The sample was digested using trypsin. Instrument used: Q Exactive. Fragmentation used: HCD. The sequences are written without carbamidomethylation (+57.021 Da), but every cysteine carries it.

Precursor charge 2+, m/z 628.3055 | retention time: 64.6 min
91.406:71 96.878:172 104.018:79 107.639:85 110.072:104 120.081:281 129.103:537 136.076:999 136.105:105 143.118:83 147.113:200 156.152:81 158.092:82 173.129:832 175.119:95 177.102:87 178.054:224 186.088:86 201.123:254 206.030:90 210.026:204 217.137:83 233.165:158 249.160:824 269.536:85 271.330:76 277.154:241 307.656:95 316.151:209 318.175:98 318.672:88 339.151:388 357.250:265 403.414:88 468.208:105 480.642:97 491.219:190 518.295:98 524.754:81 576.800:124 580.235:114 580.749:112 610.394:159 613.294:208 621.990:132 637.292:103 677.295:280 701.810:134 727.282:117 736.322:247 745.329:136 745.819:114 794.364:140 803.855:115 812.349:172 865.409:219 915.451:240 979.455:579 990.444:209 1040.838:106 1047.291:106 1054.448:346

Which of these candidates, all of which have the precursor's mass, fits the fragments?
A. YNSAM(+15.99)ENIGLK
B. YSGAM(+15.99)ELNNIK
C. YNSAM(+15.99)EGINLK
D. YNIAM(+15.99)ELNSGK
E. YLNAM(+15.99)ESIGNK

YLNAM(+15.99)ESIGNK (E). Ion types: b and y; matched: 1 for A, 1 for B, 1 for C, 4 for D and 7 for E.

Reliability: confident
Interpreted peaks: y1 (147.113); y3 (318.175); y5 (518.295); y7 (794.364); y8 (865.409); y9 (979.455); b2 (277.154); y1-H2O (129.103); y9-CH4SO (915.451); a2 (249.160); imm. Y (136.076)